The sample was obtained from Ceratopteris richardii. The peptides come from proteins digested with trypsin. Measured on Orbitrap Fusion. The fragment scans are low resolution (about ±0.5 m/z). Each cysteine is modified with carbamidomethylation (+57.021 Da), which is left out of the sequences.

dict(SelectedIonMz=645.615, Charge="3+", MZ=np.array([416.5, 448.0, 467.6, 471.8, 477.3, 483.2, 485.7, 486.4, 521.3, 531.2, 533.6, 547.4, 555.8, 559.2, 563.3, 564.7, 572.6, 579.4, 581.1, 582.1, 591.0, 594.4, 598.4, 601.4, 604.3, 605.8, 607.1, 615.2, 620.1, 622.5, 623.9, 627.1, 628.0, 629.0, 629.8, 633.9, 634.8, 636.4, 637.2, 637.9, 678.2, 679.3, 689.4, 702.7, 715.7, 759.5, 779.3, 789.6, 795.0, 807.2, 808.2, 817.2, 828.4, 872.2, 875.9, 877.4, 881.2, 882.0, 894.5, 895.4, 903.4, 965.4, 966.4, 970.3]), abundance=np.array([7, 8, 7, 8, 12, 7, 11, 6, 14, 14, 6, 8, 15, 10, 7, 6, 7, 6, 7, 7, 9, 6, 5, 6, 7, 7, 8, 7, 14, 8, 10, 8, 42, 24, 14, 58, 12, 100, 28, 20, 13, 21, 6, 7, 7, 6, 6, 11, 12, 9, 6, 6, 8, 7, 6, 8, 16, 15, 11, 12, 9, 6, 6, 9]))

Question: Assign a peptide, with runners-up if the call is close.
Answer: QHGGDMEGSAASEFDLQR
Certainty: confident
Alternatives: n/a

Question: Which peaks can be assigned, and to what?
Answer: 485.7: b10^2; 521.3: b11^2; 531.2: y4; 555.8: b12-H2O^2; 564.7: b12^2; 591.0: y11^2; 678.2: y5; 702.7: b14^2; 807.2: y6 or y15^2; 881.2: b17^2 or b9-H2O; 894.5: y7; 965.4: y8; 970.3: b10

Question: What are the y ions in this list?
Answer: y4, y5, y7, y8 and y11.

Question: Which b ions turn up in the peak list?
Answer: b10, b11, b12 and b14.

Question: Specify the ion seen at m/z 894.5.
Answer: The peak at m/z 894.5 is assigned to y7, which represents the last 7 residues (SEFDLQR), charge 1+.